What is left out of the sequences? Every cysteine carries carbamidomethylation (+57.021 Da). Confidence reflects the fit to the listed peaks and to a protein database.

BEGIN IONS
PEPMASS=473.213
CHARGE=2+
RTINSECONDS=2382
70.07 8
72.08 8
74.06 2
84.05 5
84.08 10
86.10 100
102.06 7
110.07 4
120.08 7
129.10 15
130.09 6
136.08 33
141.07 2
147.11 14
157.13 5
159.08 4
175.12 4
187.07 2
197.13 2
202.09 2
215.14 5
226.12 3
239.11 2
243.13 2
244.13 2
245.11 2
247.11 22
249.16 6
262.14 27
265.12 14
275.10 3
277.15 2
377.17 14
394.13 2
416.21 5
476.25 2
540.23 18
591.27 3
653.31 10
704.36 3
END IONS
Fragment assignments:
147.11 y(1)
262.14 y(2)
377.17 y(3)
540.23 y(4)
653.31 y(5)
129.10 y(1)-H2O
130.09 y(1)-NH3
244.13 y(2)-H2O
245.11 y(2)-NH3
275.10 b(2)-H2O
102.06 a(1)
265.12 a(2)
249.16 int YL-CO
277.15 int YL
394.13 int YDD
84.05 imm E-H2O
84.08 imm K-NH3
86.10 imm L/I
136.08 imm Y
Candidate sequences:
#1 EYLYDDK [99%]
Modifications: none
Calculated monoisotopic mass: 944.4127 Da
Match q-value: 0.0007
Residues the ladder does not order: E1-Y2

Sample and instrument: The peptides result from digestion with trypsin. Instrument | Q Exactive.